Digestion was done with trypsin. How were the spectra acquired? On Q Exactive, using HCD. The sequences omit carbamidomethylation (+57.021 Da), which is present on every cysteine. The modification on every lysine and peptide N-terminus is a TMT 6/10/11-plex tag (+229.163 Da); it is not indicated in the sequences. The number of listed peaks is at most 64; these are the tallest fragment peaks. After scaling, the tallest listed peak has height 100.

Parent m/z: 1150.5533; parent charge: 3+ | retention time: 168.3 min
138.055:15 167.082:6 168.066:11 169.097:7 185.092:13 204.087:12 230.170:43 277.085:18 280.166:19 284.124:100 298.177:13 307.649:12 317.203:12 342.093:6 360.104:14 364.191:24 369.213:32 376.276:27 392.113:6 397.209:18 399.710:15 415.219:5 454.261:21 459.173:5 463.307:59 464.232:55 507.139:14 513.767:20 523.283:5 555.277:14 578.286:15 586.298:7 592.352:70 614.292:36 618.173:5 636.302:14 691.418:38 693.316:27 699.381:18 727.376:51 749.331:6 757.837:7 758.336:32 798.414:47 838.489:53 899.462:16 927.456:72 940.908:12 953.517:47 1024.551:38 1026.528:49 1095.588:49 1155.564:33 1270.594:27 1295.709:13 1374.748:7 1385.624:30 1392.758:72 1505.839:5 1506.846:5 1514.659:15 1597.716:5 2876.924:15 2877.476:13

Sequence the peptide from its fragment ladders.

Precursor: m/z 1150.5533; charge: 3+; neutral mass: 3448.638 Da.

y ladder from the C-terminus, baseline water + proton = 19.018:
y1 376.276: +357.258 = K(+229.16)
y2 463.307: +87.031 = S
y3 592.352: +129.045 = E
y4 691.418: +99.066 = V
y5 838.489: +147.071 = F
y6 953.517: +115.028 = D
y7 1024.551: +71.034 = A
y8 1095.588: +71.037 = A
y10 1295.709: +200.121 = a gap (could be L/I + S, or T + V, in either order)
y11 1392.758: +97.049 = P
y12 1505.839: +113.081 = L/I
MH+ - last y ion: 1943.81 = an unresolved gap

b ladder from the N-terminus, baseline proton = 1.007:
b1 317.203: +316.196 = S with the terminal +229.16
b2 454.261: +137.058 = H
b3 614.292: +160.031 = C(+57.02)
b4 727.376: +113.084 = L/I
b5 798.414: +71.038 = A
b6 927.456: +129.042 = E
b7 1026.528: +99.072 = V
b8 1155.564: +129.036 = E
b9 1270.594: +115.030 = a mass that would fit D
b10 1385.624: +115.030 = D
b11 1514.659: +129.035 = E

Given the precursor mass, the b ion at 1514.659 and the y ion at 1505.839 break bonds that are 430.15 apart: an unresolved gap

What the steps support is SHCLAEVE[115.030]DE[430.15]LP[200.121]AADFVESK; they leave the rest open. Any L could be I.

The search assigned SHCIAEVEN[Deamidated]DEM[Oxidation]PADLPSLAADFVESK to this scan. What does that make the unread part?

115.030 Da is N[Deamidated], whose residues add up to 115.027.
430.15 Da is M[Oxidation]PAD, whose residues add up to 430.152.
200.121 Da is SL, whose residues add up to 200.116.
Total: 3448.642 Da calculated, 3448.638 Da from the precursor.

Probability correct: 90%
Lower-ranked matches: SHCIAEVEN[Deamidated]DEMP[Oxidation]ADLPSLAADFVESK, 10%
Ion assignments for the leading candidate: y(1) 376.276 | y(2) 463.307 | y(3) 592.352 | y(4) 691.418 | y(5) 838.489 | y(6) 953.517 | y(7) 1024.551 | y(8) 1095.588 | y(10) 1295.709 | y(11) 1392.758 | y(12) 1505.839 | b(1) 317.203 | b(2) 454.261 | b(3) 614.292 | b(3)++ 307.649 | b(4) 727.376 | b(4)++ 364.191 | b(5) 798.414 | b(5)++ 399.710 | b(6) 927.456 | b(6)++ 464.232 | b(7) 1026.528 | b(7)++ 513.767 | b(8) 1155.564 | b(8)++ 578.286 | b(9) 1270.594 | b(10) 1385.624 | b(10)++ 693.316 | b(11) 1514.659 | b(11)++ 757.837 | y(11)-H2O 1374.748 | b(11)-NH3++ 749.331 | a(3) 586.298 | a(4) 699.381 | a(6) 899.462 | PS-H2O internal 167.082 | PA internal 169.097 | PS internal 185.092 | EM[Oxidation] internal 277.085 | LPS-H2O internal 280.166 | PAD internal 284.124 | LPS internal 298.177 | EN[Deamidated]D-H2O internal 342.093 | EN[Deamidated]D internal 360.104 | PSLA internal 369.213 | DEM[Oxidation] internal 392.113 | PADL internal 397.209 | VEN[Deamidated]D internal 459.173 | N[Deamidated]DEM[Oxidation] internal 507.139 | PSLAAD internal 555.277 | whole tag 230.170 | y(12) iso1 1506.846